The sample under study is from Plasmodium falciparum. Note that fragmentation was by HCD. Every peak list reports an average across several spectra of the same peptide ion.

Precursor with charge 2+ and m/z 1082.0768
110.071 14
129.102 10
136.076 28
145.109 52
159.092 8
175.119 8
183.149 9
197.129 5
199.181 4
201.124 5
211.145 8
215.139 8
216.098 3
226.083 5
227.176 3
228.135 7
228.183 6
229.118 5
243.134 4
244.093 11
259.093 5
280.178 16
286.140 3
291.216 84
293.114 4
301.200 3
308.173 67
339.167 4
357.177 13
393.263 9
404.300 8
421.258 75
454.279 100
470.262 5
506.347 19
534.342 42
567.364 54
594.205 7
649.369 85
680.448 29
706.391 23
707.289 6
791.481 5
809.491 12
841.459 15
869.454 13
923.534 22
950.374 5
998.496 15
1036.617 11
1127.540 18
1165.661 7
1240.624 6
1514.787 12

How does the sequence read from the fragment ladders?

The precursor at m/z 1082.0768, charge 2+, has a neutral mass of 2162.139 Da.

y series, C-terminal residue first, counted from water plus a proton (19.018):
y1 291.216: +272.198 = K(+144.10)
y2 454.279: +163.063 = Y
y3 567.364: +113.085 = L/I
y4 680.448: +113.084 = L/I
y5 809.491: +129.043 = E
y6 923.534: +114.043 = N
y7 1036.617: +113.083 = L/I
y8 1165.661: +129.044 = E
y ion 1514.787: +349.126 = a gap that fits W + Y (order open)
The last y ion falls 648.36 short of MH+, which corresponds to a gap that this step does not resolve

Starting from a proton (1.007), the b series reads from the N-terminus:
b1 308.173: +307.166 = Y with the terminal +144.10
b2 421.258: +113.085 = L/I
b3 534.342: +113.084 = L/I
b4 649.369: +115.027 = D
b5 706.391: +57.022 = G
b6 869.454: +163.063 = Y
b7 998.496: +129.042 = E
b8 1127.540: +129.044 = E
b9 1240.624: +113.084 = L/I

This spectrum was matched to [iTRAQ4plex]-YLIDGYEEINELLYK[iTRAQ4plex], which has a computed mass of 2162.139 Da. The ladders do not distinguish L from I.

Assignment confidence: confident, 99%
Fragment ions: y_1 at 291.216, y_2 at 454.279, y_3 at 567.364, y_4 at 680.448, y_5 at 809.491, y_6 at 923.534, y_7 at 1036.617, y_8 at 1165.661, y_11 at 1514.787, b_1 at 308.173, b_2 at 421.258, b_3 at 534.342, b_4 at 649.369, b_5 at 706.391, b_6 at 869.454, b_7 at 998.496, b_8 at 1127.540, b_9 at 1240.624, y_5-H2O at 791.481, a_1 at 280.178, a_2 at 393.263, a_3 at 506.347, a_6 at 841.459, internal-LI-CO at 199.181, internal-ID-CO at 201.124, internal-EI-CO at 215.139, internal-NE-CO at 216.098, internal-NE-H2O at 226.083, internal-LI at 227.176, internal-IN at 228.135, internal-ID at 229.118, internal-EI at 243.134, internal-NE at 244.093, internal-EE at 259.093, internal-IDG at 286.140, internal-YE at 293.114, internal-EIN-H2O at 339.167, internal-EIN at 357.177, internal-INEL at 470.262, immonium Y at 136.076, whole tag at 145.109